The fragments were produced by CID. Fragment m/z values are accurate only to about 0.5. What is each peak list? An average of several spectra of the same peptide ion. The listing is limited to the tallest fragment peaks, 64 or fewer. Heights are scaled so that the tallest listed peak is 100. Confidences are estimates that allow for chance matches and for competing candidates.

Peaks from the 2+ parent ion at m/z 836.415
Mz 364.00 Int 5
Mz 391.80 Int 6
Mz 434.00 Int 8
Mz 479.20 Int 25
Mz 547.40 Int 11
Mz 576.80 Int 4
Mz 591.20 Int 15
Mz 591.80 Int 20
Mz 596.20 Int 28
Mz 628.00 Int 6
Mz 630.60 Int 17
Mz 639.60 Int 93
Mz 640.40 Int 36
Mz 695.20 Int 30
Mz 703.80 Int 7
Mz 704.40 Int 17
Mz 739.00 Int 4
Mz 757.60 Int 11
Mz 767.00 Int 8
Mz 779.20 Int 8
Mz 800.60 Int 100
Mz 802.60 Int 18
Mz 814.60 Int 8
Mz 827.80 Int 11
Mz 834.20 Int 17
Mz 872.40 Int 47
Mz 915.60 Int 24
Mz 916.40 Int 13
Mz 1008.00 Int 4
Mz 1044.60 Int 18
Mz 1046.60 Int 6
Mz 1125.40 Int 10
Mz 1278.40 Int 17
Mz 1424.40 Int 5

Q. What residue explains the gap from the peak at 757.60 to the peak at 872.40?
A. A residue mass of 115.03, that of aspartate (D), matches the observed gap of 114.80.

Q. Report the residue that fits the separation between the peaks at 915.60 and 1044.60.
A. For a gap of 129.00, the match is glutamate (E), with residue mass 129.04.

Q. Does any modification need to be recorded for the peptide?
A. No.

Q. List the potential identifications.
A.
* TYEPHEDPGVLSVTK	99%

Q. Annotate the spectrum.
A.
m/z 547.40: y5
m/z 800.60: y8
m/z 915.60: y9
m/z 1044.60: y10
m/z 591.80: y11²⁺
m/z 639.60: y12²⁺
m/z 704.40: y13²⁺
m/z 757.60: b6
m/z 872.40: b7
m/z 1125.40: b10
m/z 391.80: y8-H2O²⁺
m/z 827.80: precursor-H2O²⁺
m/z 916.40: y9 isotope

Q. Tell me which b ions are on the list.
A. b6, b7 and b10.